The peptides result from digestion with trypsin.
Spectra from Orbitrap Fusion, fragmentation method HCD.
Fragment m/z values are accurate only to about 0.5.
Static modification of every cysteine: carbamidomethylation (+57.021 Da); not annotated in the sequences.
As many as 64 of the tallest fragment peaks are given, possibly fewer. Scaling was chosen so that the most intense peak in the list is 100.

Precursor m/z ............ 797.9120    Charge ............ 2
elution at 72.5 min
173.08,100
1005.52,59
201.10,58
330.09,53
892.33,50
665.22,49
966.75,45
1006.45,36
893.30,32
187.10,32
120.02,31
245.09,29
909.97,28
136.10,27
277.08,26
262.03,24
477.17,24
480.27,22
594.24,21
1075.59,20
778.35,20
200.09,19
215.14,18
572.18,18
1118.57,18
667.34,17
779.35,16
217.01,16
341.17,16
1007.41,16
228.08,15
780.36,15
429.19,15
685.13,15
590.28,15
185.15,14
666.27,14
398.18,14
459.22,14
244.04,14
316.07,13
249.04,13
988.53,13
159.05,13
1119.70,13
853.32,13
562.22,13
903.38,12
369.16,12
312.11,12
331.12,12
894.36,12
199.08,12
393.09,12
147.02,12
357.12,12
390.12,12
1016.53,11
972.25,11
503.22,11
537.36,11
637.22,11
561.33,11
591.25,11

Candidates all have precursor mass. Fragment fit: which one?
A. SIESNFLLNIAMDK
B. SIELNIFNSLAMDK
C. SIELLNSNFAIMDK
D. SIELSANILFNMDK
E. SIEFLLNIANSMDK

The peptide is SIEFLLNIANSMDK (E). The counts of b and y ions that match are 7 for A, 7 for B, 5 for C, 5 for D and 16 for E.

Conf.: 99%
Fragment ions:
173.08 → a2
1005.52 → y9
201.10 → b2
330.09 → b3
892.33 → y8
665.22 → y6
1006.45 → y9 M+1
893.30 → y8 M+1
120.02 → imm F
245.09 → y2-NH3
262.03 → y2
477.17 → b4
480.27 → y4
594.24 → y5
778.35 → y7
1118.57 → y10
590.28 → b5
666.27 → y6 M+1
459.22 → b4-H2O
1119.70 → y10 M+1
562.22 → a5
312.11 → b3-H2O
393.09 → y3
147.02 → y1
503.22 → y9²⁺